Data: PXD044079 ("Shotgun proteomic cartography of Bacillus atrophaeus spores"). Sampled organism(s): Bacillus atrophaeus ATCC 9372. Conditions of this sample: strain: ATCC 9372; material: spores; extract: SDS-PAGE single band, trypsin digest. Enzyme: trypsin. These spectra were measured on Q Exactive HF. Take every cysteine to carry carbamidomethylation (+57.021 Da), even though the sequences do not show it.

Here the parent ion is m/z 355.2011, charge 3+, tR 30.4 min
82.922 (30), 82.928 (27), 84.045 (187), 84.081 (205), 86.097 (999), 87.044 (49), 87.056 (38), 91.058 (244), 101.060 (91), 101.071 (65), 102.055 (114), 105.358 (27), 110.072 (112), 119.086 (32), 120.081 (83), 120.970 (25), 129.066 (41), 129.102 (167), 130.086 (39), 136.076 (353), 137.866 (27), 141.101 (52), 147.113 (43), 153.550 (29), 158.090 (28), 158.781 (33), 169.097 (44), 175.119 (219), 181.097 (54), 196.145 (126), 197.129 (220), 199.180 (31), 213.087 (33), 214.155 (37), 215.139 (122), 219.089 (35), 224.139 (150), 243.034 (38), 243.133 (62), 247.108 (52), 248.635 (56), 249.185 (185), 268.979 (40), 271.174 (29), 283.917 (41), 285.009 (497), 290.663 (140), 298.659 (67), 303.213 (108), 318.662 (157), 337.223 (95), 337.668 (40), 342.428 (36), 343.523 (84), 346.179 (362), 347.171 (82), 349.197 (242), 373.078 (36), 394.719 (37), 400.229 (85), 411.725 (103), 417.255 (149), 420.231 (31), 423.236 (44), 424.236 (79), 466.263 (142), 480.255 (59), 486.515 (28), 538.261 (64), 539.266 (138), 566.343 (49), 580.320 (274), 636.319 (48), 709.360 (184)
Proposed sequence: QLIEYNKR (almost certain)
Error: -0.7 ppm
Intensity explained: 55%
Bonds covered: 6 of 7
Protein match: Metal-dependent carboxypeptidase (BATR1942_08895, A0ABN3ZD92)
Location: 135-142
Organism: Bacillus atrophaeus
Measured neutral mass: 1062.581 Da
Stretches of unproven order: Q1-L2
Peak labels:
- 86.097: imm L/I
- 346.179: y(5)-H2O++
- 136.076: imm Y
- 580.320: y(4)+
- 349.197: parent-H2O+++
- 175.119: y(1)+
- 84.081: imm K-NH3
- 84.045: imm E-H2O
- 709.360: y(5)+
- 224.139: b(2)-H2O+
- 417.255: y(3)+
- 466.263: b(4)-H2O+
- 290.663: y(4)++
- 215.139: int. IE-CO
- 102.055: imm E
- 303.213: y(2)+
- 411.725: y(6)++
- 337.223: b(3)-H2O+
- 400.229: y(3)-NH3+
- 101.071: a(1)+
- 243.133: int. IE
- 87.056: imm N
- 214.155: a(2)+
- 158.090: y(1)-NH3+